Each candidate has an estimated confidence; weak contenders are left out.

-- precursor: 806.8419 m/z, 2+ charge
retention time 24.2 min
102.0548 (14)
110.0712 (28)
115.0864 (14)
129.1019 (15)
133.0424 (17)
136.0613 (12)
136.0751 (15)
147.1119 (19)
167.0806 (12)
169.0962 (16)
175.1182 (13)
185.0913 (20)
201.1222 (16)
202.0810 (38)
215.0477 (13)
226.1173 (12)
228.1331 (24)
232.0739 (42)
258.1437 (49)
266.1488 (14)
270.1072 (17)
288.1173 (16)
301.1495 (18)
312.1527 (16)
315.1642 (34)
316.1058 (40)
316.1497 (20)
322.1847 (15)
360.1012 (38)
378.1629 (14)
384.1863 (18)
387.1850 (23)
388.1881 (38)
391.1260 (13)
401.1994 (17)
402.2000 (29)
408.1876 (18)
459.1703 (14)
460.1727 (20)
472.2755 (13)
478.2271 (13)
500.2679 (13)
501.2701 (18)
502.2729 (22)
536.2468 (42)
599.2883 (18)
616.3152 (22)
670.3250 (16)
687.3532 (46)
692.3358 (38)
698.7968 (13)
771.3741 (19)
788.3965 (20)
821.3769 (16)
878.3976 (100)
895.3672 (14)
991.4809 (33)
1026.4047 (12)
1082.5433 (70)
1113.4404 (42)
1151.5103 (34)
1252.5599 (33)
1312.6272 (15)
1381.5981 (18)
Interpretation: TDPSVSMSNQC[+57.0215]VC[+57.0215]K
Certainty: 85%
Modifications: carbamidomethylation on C11 and carbamidomethylation on C13
Monoisotopic mass: 1611.6691 Da
Backbone bonds with an ion: 5 of 13
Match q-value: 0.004
Protein match: Latent-transforming growth factor beta-binding protein 3-like (LOC116295760, A0A6P8HT18)
Location: 17-30
Observed mass: 1611.669 Da
Order not shown by the fragments: T1-D2, P3-V5, S8-C13
Interpreted peaks: {"129.1019": "y1-H2O", "133.0424": "C(cam) immonium", "147.1119": "y1", "698.7968": "y12 2+", "895.3672": "y7", "1026.4047": "y8", "1113.4404": "y9"}

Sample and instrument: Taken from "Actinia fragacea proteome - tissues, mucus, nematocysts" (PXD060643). Taxonomy: Actinia fragacea. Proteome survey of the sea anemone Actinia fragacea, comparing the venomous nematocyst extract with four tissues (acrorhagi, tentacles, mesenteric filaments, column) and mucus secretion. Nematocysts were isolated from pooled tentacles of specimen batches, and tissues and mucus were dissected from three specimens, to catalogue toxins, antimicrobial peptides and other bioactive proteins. Sample details: extract: SDT buffer protein extract, trypsin digest. Proteolysis was carried out with trypsin. MS instrument: Q Exactive HF.